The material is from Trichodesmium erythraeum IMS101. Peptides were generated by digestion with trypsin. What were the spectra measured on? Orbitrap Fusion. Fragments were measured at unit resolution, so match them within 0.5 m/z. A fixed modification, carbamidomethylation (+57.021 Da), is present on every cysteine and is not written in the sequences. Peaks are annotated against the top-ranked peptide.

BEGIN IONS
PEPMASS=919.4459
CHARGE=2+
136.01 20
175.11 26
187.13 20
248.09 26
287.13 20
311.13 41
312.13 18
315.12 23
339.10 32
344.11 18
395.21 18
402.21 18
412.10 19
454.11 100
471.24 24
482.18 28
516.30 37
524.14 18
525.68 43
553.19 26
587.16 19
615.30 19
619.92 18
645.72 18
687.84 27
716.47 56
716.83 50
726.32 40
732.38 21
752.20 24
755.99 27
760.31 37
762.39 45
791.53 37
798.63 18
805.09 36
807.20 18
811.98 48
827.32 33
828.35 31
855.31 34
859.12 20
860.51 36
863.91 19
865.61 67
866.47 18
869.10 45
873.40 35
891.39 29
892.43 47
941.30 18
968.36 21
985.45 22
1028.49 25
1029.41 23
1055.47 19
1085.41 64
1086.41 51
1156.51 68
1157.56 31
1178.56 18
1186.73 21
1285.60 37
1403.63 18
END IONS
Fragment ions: 175.11 (y1+) | 311.13 (a4+) | 339.10 (b4+) | 402.21 (y3+) | 454.11 (b5+) | 516.30 (y4+) | 553.19 (b6+) | 615.30 (y5+) | 762.39 (y6+) | 863.91 (y16++) | 873.40 (y7-H2O+) | 891.39 (y7+) | 1028.49 (y8+) | 1085.41 (y9+) | 1086.41 (y9+ iso1) | 1156.51 (y10+) | 1157.56 (y10+ iso1) | 1285.60 (y11+)
Likeliest peptide: [Gln->pyro-Glu]-QAGVDVEAGHEFVNNIR [99%]
Formula: C79H120N24O27
Monoisotopic mass: 1836.8755 Da
Precursor mass error: +1.0 ppm
Protein: Phosphoribosylformylglycinamidine cyclo-ligase (purM, Q110U7)
Organism: Trichodesmium erythraeum
Observed mass: 1836.877 Da